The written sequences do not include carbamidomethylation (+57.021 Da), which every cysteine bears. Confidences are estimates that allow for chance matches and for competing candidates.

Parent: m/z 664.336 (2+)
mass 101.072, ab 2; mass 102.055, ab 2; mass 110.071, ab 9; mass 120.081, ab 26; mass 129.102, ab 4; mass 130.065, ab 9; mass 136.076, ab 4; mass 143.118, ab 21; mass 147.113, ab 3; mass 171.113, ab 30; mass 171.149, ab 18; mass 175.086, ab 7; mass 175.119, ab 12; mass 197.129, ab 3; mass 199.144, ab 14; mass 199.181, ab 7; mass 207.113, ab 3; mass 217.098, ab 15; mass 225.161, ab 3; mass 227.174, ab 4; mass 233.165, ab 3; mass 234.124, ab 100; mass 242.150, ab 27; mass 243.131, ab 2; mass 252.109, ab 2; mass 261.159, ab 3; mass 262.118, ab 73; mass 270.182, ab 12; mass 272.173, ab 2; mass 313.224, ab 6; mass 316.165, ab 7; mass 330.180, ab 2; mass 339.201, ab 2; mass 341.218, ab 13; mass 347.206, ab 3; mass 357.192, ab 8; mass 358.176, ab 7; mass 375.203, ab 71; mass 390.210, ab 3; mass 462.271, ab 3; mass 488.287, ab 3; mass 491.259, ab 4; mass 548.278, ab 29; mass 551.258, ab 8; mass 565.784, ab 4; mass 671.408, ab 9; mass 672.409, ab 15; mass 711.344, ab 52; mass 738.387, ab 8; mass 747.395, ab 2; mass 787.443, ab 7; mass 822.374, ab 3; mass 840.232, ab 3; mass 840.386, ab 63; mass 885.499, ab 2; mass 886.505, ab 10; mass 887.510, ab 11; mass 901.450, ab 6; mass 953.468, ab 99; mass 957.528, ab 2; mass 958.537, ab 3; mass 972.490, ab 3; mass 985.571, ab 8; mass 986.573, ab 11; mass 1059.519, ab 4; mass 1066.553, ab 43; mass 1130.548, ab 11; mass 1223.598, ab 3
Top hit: NFIIEYGTGSAR (99%)
PTMs: none
Matched intensity: 65%
Order not fixed by the main ion series: N1-F2, G9-A11
What each peak is:
- a2, 234.12
- y9, 953.47
- b2, 262.12
- b3, 375.20
- y8, 840.39
- y7, 711.34
- y10, 1066.55
- y6, 548.28
- immonium F, 120.08
- y1, 175.12
- b3-18, 357.19
- b3-17, 358.18
- y3-17, 316.17
- internal II-28, 199.18
- y5, 491.26
- immonium Y, 136.08
- internal II, 227.17
- y8-18, 822.37
- internal FI-28, 233.17
- b4, 488.29
- a3, 347.21
- internal FI, 261.16
- y4, 390.21
- immonium E, 102.06

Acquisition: Material from Caenorhabditis elegans was analysed. Young adult worms sonicated in PTS buffer; biotinylated proteins enriched on streptavidin agarose; reduced, alkylated, trypsin digested, detergent removed, C18 desalted. The protein sample was treated with trypsin for digestion. The fragmentation method was HCD, and the measurements were made on Q Exactive HF.